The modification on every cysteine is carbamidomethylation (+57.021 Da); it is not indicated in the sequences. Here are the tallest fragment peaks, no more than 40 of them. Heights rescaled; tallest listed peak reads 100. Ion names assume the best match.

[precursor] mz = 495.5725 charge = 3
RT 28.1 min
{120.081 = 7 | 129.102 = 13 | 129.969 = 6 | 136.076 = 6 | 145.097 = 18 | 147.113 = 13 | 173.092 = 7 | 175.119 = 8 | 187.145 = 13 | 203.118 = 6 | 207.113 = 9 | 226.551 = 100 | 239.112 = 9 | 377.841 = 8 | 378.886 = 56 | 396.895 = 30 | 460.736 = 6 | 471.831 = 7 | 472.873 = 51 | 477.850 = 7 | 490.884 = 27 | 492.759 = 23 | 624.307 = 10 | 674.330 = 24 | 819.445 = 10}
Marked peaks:
120.08: immonium F
175.12: y1
239.11: b2
492.76: y8(2+)
674.33: y11(2+)
Candidates: {"HTFDSRPDAWPR": "strong, 90%"}
Molecular formula: C66H93N21O19 | Calculated monoisotopic mass: 1483.6957 Da | Precursor error: +0.0 ppm | Bonds covered: 4 of 11 | Residues whose order the peaks leave open: F3-D4, S5-P11

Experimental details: Material from Fomitopsis pinicola was analysed. Proteins were cut into peptides with trypsin. Measurements were performed with Orbitrap Exploris 480 as the instrument.